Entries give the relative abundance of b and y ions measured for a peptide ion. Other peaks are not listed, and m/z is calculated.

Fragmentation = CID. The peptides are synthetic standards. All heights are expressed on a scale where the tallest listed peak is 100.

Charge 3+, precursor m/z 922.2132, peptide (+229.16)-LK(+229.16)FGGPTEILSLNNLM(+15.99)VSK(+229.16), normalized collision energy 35
343.254 2 = b1
350.760 1 = b2(2+)
376.276 18 = y1
411.751 1 = y5(2+)
424.294 1 = b3(2+)
452.805 1 = b4(2+)
463.308 45 = y2
481.315 3 = b5(2+)
525.794 2 = y7(2+)
529.842 2 = b6(2+)
562.376 36 = y3
580.366 5 = b7(2+)
582.336 2 = y8(2+)
625.852 3 = y9(2+)
644.887 42 = b8(2+)
682.394 4 = y10(2+)
700.512 8 = b2
701.429 100 = b9(2+)
709.412 43 = y4
738.937 2 = y11(2+)
757.971 78 = b10(2+)
801.487 76 = b11(2+)
803.458 3 = y12(2+)
822.496 28 = y5
847.581 4 = b3
858.029 43 = b12(2+)
902.508 3 = y14(2+)
904.602 16 = b4
915.050 9 = b13(2+)
936.539 18 = y6
959.529 1 = y16(2+)
961.624 4 = b5
972.072 48 = b14(2+)
1028.614 46 = b15(2+)
1033.064 10 = y17(2+)
1050.582 47 = y7
1102.132 55 = b16(2+)
1151.666 70 = b17(2+)
1159.724 2 = b7
1163.666 15 = y8
1195.182 30 = b18(2+)
1211.693 3 = y18(2+)
1250.698 29 = y9
1288.767 8 = b8
1363.782 11 = y10
1401.851 9 = b9
1476.866 3 = y11
1514.935 15 = b10
1601.967 5 = b11
1715.051 4 = b12
1829.094 2 = b13

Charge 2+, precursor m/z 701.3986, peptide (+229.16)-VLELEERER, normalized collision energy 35
304.162 13 = y2
329.239 20 = b1
359.678 5 = y5(2+)
416.220 8 = y6(2+)
442.323 27 = b2
460.263 42 = y3
480.741 3 = y7(2+)
537.283 10 = y8(2+)
549.821 20 = b7(2+)
571.365 87 = b3
589.305 53 = y4
614.343 72 = b8(2+)
684.449 100 = b4
718.348 3 = y5
813.492 87 = b5
831.432 48 = y6
942.535 75 = b6
960.474 9 = y7
1073.559 25 = y8
1098.636 9 = b7
1227.678 100 = b8

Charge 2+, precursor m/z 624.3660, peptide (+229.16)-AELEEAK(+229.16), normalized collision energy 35
301.207 24 = b1
353.203 3 = y4(2+)
376.276 56 = y1
430.250 74 = b2
447.313 70 = y2
474.266 4 = y6(2+)
543.334 41 = b3
576.355 100 = y3
672.377 58 = b4
705.398 39 = y4
801.419 65 = b5
818.482 64 = y5
872.456 34 = b6
947.525 40 = y6

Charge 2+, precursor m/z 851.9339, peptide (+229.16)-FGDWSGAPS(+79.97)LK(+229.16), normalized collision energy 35
376.276 54 = y1
377.239 17 = b1
412.728 4 = y5(2+)
434.260 3 = b2
441.238 3 = y6(2+)
484.754 2 = y7(2+)
489.360 42 = y2
549.287 100 = b3
577.794 6 = y8(2+)
635.308 6 = y9(2+)
656.358 18 = y3
663.818 14 = y10(2+)
735.366 27 = b4
753.411 33 = y4
822.398 30 = b5
824.448 62 = y5
879.420 10 = b6
881.469 9 = y6
950.457 75 = b7
968.502 7 = y7
1047.510 4 = b8
1154.581 40 = y8
1214.508 5 = b9
1269.608 3 = y9
1326.629 9 = y10
1327.592 17 = b10

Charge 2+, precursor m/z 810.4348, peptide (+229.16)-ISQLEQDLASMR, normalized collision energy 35
306.159 1 = y2
343.254 16 = b1
393.191 3 = y3
430.286 8 = b2
464.229 5 = y4
531.766 1 = y9(2+)
558.345 18 = b3
577.313 100 = y5
671.429 17 = b4
692.340 6 = y6
800.472 19 = b5
820.398 12 = y7
928.530 9 = b6
949.441 14 = y8
1043.557 89 = b7
1062.525 14 = y9
1156.641 9 = b8
1190.583 6 = y10
1227.678 14 = b9
1277.615 45 = y11
1314.710 4 = b10
1445.751 5 = b11

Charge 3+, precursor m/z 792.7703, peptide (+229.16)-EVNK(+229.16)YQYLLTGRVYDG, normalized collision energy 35
359.213 18 = b1
458.281 6 = b2
465.295 18 = b4(2+)
546.826 24 = b5(2+)
572.324 6 = b3
610.856 82 = b6(2+)
666.321 24 = y6
692.387 100 = b7(2+)
748.929 88 = b8(2+)
805.471 47 = b9(2+)
855.995 18 = b10(2+)
880.452 29 = y8
884.506 12 = b11(2+)
902.993 18 = y13(2+)
960.015 24 = y14(2+)
962.556 6 = b12(2+)
993.536 24 = y9
1009.549 29 = y15(2+)
1012.091 6 = b13(2+)
1093.622 6 = b14(2+)
1156.600 24 = y10
1284.658 6 = y11

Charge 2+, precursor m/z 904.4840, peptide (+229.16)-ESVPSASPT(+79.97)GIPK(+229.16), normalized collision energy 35
359.213 62 = b1
376.276 29 = y1
446.245 2 = b2
473.328 5 = y2
504.770 10 = y7(2+)
540.289 4 = y8(2+)
586.413 4 = y3
632.331 3 = y10(2+)
642.366 2 = b4
643.434 1 = y4
725.381 27 = y12(2+)
729.398 36 = b5
800.435 2 = b6
887.467 14 = b7
984.520 3 = b8
1079.570 100 = y8
1222.555 4 = b10
1263.655 1 = y10
1432.692 16 = b12
1449.755 74 = y12